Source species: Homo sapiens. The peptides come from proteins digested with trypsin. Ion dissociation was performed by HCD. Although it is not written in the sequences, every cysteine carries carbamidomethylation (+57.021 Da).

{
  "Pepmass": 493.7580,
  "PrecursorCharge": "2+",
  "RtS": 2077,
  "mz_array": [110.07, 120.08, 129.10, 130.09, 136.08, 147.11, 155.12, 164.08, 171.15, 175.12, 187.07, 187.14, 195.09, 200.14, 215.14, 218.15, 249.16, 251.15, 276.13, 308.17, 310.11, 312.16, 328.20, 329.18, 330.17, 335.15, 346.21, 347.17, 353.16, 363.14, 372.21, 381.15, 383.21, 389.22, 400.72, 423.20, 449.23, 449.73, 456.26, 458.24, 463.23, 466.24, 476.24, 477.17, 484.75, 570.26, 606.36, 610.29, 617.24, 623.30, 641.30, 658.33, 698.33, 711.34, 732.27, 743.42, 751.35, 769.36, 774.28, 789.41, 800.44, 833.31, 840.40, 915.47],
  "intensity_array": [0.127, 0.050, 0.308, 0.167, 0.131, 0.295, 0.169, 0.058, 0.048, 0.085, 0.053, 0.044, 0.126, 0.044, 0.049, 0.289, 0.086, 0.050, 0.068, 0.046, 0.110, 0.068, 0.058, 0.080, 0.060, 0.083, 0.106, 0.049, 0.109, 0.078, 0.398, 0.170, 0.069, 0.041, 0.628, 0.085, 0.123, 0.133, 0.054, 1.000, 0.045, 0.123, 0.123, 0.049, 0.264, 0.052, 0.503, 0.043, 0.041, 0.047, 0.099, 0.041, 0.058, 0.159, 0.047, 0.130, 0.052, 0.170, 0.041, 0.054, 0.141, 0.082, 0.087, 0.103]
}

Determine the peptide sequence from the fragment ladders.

The precursor is at m/z 493.7580, its charge is 2+, and its neutral mass is 985.501 Da.

y ladder from the C-terminus, baseline water + proton = 19.018:
y1 147.11: +128.09 = K
y2 218.15: +71.04 = A
y3 346.21: +128.06 = Q
y5 606.36: +260.15 = a gap that fits F + L/I (order open)
y6 743.42: +137.06 = H
y7 800.44: +57.02 = G
y8 915.47: +115.03 = possibly D
MH+ exceeds the last y ion by 71.04, corresponding to A

b ions read from the N-terminal end; the starting point is a proton (1.007):
b? 187.07: +186.06 = a gap that fits W, or A + D, or E + G (order open)
b? 381.15: +194.08 = a gap that fits G + H (order open)
b? 641.30: +260.15 = a gap that fits F + L/I (order open)
b? 769.36: +128.06 = Q
b? 840.40: +71.04 = A
From the last b ion to the whole peptide (MH+ - H2O): 128.10 = K

Together the steps give A(115.03 Da)GH(260.15 Da)QAK, with each open stretch written as its mass.

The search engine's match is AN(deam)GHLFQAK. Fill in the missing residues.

N(deam) accounts for the 115.03 gap (calc. 115.027).
LF accounts for the 260.15 gap (calc. 260.152).
Its calculated mass is 985.498 Da, and the precursor gives 985.501.

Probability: 0.99
Fragment assignments: H immonium = 110.07, F immonium = 120.08, y1-H2O = 129.10, y1-NH3 = 130.09, y1 = 147.11, b2 = 187.07, int(GH) = 195.09, y2-H2O = 200.14, y2 = 218.15, int(HL) = 251.15, int(FQ) = 276.13, int(GHL) = 308.17, int(N(deam)GH) = 310.11, y3-H2O = 328.20, y3-NH3 = 329.18, y3 = 346.21, int(FQA) = 347.17, a4 = 353.16, b4-H2O = 363.14, y6 2+ = 372.21, b4 = 381.15, int(LFQ) = 389.22, y7 2+ = 400.72, int(N(deam)GHL) = 423.20, y8-NH3 2+ = 449.73, y8 2+ = 458.24, p-H2O 2+ = 484.75, y5 = 606.36, b6-H2O = 623.30, b6 = 641.30, y6 = 743.42, b7-H2O = 751.35, b7 = 769.36, y7 = 800.44, b8 = 840.40, y8 = 915.47